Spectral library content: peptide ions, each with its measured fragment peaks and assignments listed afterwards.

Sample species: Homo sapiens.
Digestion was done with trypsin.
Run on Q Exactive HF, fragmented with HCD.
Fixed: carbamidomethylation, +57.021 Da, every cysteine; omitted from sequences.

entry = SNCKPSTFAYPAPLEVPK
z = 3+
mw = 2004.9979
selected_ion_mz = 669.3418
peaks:
[120.081, 50][Imm-F] [129.102, 31][y1-H2O] [130.065, 11] [130.086, 12][y1-NH3]
[133.043, 8][Imm-C(cam)] [136.076, 100][Imm-Y] [141.102, 21][internal PA-CO] [147.113, 17][y1]
[157.061, 5] [159.092, 31] [160.043, 6] [166.086, 6]
[169.097, 21][internal PA] [170.060, 5] [171.149, 9] [175.119, 10]
[178.053, 32] [183.149, 8][internal PL-CO] [185.056, 5][b2-NH3] [191.118, 10][internal FA-CO]
[202.082, 13][b2] [210.025, 22] [211.144, 9][internal PL] [216.098, 9]
[219.113, 7][internal FA] [226.155, 6][y2-H2O] [239.114, 5] [244.093, 7]
[244.166, 24][y2] [289.133, 7][internal CK] [340.187, 24][internal PLE] [341.710, 18][y6^2]
[343.234, 7][y3] [359.028, 14] [361.026, 16] [362.113, 8][b3]
[379.233, 5][internal PAPL] [411.260, 6] [425.756, 21][y8^2] [439.255, 30][internal PLEV]
[447.710, 7] [504.246, 9][internal PSTFA] [506.247, 33] [508.277, 21][internal PAPLE]
[510.291, 7] [559.287, 6] [560.291, 7] [579.350, 6]
[607.345, 39][internal PAPLEV] [632.343, 5] [641.314, 5] [682.413, 52][y6]
[753.454, 12][y7] [775.341, 6][b7] [792.365, 5] [829.428, 7]
[829.948, 7] [850.503, 72][y8] [865.466, 7] [922.409, 6][b8]
[982.450, 7] [993.446, 24][b9] [1139.556, 6] [1156.509, 6][b10]
Posterior probability: 0.99